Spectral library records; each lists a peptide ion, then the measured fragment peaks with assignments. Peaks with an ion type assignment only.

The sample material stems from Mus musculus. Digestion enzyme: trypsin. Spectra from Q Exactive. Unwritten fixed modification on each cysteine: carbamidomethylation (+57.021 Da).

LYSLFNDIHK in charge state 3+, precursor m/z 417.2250
87.056 9 N immonium
88.040 2 D immonium
110.072 32 H immonium
120.081 100 F immonium
129.103 15 y1-H2O
130.087 9 y1-NH3
136.076 95 Y immonium
147.113 13 y1
173.129 57 internal SL-CO
201.124 10 internal SL
223.108 8 internal YS-CO
223.156 2 internal IH-CO
233.093 4 internal YS-H2O
233.165 4 internal LF-CO
234.124 2 internal FN-CO
249.160 22 a2
251.103 5 internal YS
251.149 6 internal IH
261.160 2 internal LF
262.119 2 internal FN
266.162 11 y2-H2O
277.154 4 b2
284.172 23 y2
346.176 6 b3-H2O
364.188 3 b3
377.147 6 internal FND
387.200 3 y6²⁺
397.255 6 y3
480.221 2 internal NDIH
490.230 2 internal LFND
512.281 5 y4
609.299 3 y5-NH3
626.324 8 y5
755.378 2 y6-H2O
773.393 16 y6
886.471 3 y7
973.503 3 y8
Assignment confidence: 99%

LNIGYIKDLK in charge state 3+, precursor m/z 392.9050
84.082 16 K-NH3 immonium
86.097 100 L/I immonium
87.056 1 N immonium
88.040 2 D immonium
129.103 23 y1-H2O
130.087 6 y1-NH3
136.076 14 Y immonium
147.113 14 y1
200.140 17 a2
211.109 3 b2-NH3
228.135 8 b2
242.186 4 y2-H2O
244.130 1 internal KD
260.198 14 y2
334.176 2 internal IGY
357.212 2 y3-H2O
375.224 3 y3
418.746 2 y7²⁺
503.320 2 y4
836.484 5 y7
Assignment confidence: 99%

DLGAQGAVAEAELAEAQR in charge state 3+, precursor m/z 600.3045
129.066 9 internal GA
158.093 9 y1-NH3
173.092 16 internal AE-CO
175.120 41 y1
186.088 10 internal QG
201.088 33 internal AE
201.124 73 a2
228.134 8 internal GAV
229.118 23 b2
257.125 12 internal GAQ
286.143 25 b3
303.178 35 y2
339.169 8 b4-H2O
357.183 11 b4
374.215 45 y3
485.245 12 y4-H2O
503.259 57 y4
574.295 100 y5
613.294 15 b7
687.380 55 y6
712.357 14 b8
783.394 8 b9
816.424 26 y7
887.458 22 y8
1016.501 12 y9
1087.540 17 y10
Assignment confidence: 99%

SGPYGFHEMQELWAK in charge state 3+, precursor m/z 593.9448
129.103 70 y1-H2O
130.087 30 y1-NH3
136.076 34 Y immonium
145.061 28 b2
147.113 57 y1
159.092 100 W immonium
200.140 12 y2-H2O
201.124 20 y2-NH3
218.151 49 y2
318.146 15 internal GPY
342.157 14 internal GFH
404.229 41 y3
471.198 14 internal GFHE
517.316 16 y4
545.927 16 y13³⁺
546.263 22 y13³⁺ iso1
586.283 34 y9²⁺
628.340 10 y5-H2O
646.366 13 y5
688.330 28 y11²⁺
769.859 32 y12²⁺
770.360 35 y12²⁺ iso1
774.415 15 y6
818.381 11 y13²⁺
905.455 19 y7
1034.506 21 y8
Assignment confidence: 99%